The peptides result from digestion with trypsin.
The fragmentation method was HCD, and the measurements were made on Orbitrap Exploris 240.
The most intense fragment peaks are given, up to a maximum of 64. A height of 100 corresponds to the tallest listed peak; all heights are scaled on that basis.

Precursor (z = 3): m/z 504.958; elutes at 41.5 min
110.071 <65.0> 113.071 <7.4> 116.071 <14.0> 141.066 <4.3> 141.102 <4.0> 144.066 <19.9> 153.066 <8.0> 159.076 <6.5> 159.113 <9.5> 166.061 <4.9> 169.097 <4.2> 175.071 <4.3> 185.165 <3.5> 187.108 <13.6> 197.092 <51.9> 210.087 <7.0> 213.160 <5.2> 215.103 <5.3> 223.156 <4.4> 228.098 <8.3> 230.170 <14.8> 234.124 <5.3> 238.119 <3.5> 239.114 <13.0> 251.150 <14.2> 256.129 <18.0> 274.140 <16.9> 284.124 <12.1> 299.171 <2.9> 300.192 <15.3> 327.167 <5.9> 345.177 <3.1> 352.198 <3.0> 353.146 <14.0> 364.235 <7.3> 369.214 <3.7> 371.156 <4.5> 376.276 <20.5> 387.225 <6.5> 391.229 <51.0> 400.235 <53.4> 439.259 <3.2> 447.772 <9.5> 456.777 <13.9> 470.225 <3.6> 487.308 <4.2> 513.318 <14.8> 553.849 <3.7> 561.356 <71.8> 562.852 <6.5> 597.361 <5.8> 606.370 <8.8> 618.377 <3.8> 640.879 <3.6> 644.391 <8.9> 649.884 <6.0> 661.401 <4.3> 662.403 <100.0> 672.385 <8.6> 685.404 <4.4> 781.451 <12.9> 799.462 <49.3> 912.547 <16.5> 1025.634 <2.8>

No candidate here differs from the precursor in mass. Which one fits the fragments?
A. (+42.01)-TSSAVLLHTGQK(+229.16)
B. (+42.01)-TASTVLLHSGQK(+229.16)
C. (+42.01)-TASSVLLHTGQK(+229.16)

Best fit: C
Count of matched b and y ions: 12 for A, 7 for B and 15 for C.

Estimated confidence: 99%
Fragment ions: Imm-H (110.071), a1 (116.071), internal-AS-H2O (141.066), b1 (144.066), internal-AS (159.076), internal-SS (175.071), internal-VL-CO (185.165), a2 (187.108), b2-H2O (197.092), internal-VL (213.160), b2 (215.103), internal-LH-CO (223.156), tag ion (230.170), internal-HT (239.114), internal-LH (251.150), a3 (274.140), b3-H2O (284.124), internal-SVL (300.192), internal-ASSV (345.177), internal-LHT (352.198), internal-LLH (364.235), b4-H2O (371.156), y1 (376.276), internal-SSVL (387.225), y5-H2O++ (391.229), y5++ (400.235), y6-H2O++ (447.772), y6++ (456.777), b5-H2O (470.225), y2-NH3 (487.308), y7++ (513.318), y8-H2O++ (553.849), y3 (561.356), y8++ (562.852), y9-H2O++ (597.361), y9++ (606.370), y10-H2O++ (640.879), y4-H2O (644.391), y10++ (649.884), y4 (662.403), y11++ (685.404), y5-H2O (781.451), y5 (799.462), y6 (912.547), y7 (1025.634)